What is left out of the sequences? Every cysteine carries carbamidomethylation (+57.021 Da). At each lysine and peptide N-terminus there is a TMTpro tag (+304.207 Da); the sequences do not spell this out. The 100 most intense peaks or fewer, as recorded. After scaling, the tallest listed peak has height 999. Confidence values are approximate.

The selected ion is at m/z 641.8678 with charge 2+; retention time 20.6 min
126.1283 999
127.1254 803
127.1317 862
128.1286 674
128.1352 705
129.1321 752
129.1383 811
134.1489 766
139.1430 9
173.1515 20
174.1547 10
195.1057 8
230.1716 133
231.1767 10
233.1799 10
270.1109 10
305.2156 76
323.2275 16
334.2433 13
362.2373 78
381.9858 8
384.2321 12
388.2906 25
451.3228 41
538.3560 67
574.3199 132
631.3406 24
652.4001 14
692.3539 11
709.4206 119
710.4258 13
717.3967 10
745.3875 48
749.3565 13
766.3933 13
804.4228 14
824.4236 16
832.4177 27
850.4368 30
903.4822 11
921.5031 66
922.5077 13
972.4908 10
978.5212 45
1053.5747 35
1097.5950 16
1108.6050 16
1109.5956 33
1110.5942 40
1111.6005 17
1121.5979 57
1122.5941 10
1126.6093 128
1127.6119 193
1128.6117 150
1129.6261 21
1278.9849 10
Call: GPDGNSK 99%
Modifications: only the fixed ones
Formula: C42[13C]14H93N11[15N]4O18
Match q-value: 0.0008
Residues whose order the peaks leave open: P2-D3
Matched peaks:
  126.1283 reporter
  127.1254 reporter
  127.1317 reporter
  128.1286 reporter
  128.1352 reporter
  129.1321 reporter
  129.1383 reporter
  134.1489 reporter
  270.1109 internal-PDG
  305.2156 intact tag
  334.2433 a1
  362.2373 b1
  451.3228 y1
  538.3560 y2
  574.3199 b3
  631.3406 b4
  652.4001 y3
  709.4206 y4
  710.4258 y4 M+1
  745.3875 b5
  804.4228 a6
  832.4177 b6
  921.5031 y6
  922.5077 y6 M+1

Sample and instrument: Sample organism: Mus musculus. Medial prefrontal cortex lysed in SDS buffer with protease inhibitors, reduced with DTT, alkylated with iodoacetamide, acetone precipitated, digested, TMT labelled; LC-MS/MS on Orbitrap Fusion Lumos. Recorded for this sample: material: medial prefrontal cortex. Digestion of the proteins employed trypsin. The instrument was Orbitrap Fusion Lumos.